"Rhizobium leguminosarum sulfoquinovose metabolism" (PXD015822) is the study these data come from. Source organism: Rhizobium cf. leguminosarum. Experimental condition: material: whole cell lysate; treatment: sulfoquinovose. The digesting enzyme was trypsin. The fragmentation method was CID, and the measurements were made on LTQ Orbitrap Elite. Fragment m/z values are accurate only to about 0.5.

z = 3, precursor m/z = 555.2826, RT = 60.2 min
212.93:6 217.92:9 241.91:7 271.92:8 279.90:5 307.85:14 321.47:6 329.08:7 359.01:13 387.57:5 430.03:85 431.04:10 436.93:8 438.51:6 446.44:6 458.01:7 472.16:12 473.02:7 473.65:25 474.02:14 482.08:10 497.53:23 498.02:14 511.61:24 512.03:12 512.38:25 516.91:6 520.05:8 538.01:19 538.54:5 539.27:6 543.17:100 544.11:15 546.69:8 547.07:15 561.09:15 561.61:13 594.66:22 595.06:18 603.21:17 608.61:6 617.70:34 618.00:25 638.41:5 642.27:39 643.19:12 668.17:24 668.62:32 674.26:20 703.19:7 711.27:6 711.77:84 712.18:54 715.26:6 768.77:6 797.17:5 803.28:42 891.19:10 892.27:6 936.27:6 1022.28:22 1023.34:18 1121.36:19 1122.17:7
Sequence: AGISFGKDDMVIPDAK 99%
Mods: none; Formula: C73H118N18O24S; Monoisotopic mass: 1662.8287 Da; Error: -1.6 ppm; Matched intensity: 52%; Neutral mass: 1662.826 Da
Interpreted peaks:
212.93 6 unknown
217.92 9 y2
241.91 7 b3
271.92 8 y5++
279.90 5 unknown
307.85 14 unknown
321.47 6 y6++
329.08 7 b4
359.01 13 unknown
387.57 5 unknown
430.03 85 y4
431.04 10 y4 M+1
436.93 8 unknown
438.51 6 unknown
446.44 6 unknown
458.01 7 b5-H2O
472.16 12 unknown
473.02 7 unknown
473.65 25 unknown
474.02 14 unknown
482.08 10 unknown
497.53 23 unknown
498.02 14 unknown
511.61 24 b10++
512.03 12 unknown
512.38 25 unknown
516.91 6 unknown
520.05 8 unknown
538.01 19 unknown
538.54 5 unknown
539.27 6 unknown
543.17 100 y5
544.11 15 y5 M+1
546.69 8 unknown
547.07 15 unknown
561.09 15 b11++
561.61 13 unknown
594.66 22 y11++
595.06 18 unknown
603.21 17 unknown
608.61 6 unknown
617.70 34 b12++
618.00 25 unknown
638.41 5 unknown
642.27 39 y6
643.19 12 unknown
668.17 24 unknown
668.62 32 y12++
674.26 20 unknown
703.19 7 unknown
711.27 6 unknown
711.77 84 y13++
712.18 54 unknown
715.26 6 unknown
768.77 6 y14++
797.17 5 unknown
803.28 42 unknown
891.19 10 b9
892.27 6 b9 M+1
936.27 6 unknown
1022.28 22 b10
1023.34 18 b10 M+1
1121.36 19 b11
1122.17 7 b11 M+1